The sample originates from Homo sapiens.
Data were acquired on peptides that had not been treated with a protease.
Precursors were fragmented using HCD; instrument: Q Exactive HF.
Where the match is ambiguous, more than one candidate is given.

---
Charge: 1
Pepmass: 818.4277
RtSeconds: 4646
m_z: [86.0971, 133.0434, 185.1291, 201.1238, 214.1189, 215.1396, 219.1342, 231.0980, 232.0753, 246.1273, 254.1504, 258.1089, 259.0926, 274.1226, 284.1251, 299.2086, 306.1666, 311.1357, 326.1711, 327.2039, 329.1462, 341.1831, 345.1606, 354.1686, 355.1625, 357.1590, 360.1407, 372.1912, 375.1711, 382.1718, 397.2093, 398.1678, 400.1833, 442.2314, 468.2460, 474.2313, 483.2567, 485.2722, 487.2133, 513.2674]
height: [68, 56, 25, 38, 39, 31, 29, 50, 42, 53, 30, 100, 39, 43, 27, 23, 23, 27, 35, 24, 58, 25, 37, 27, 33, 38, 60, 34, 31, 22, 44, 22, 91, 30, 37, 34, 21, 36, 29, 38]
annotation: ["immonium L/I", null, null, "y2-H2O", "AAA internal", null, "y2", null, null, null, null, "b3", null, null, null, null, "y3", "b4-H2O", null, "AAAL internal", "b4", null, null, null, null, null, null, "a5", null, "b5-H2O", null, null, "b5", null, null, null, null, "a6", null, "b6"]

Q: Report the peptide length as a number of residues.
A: Length: 9 residues.

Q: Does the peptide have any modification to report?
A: Nope.

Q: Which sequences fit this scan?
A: GEAAALSSL
P(correct): 98%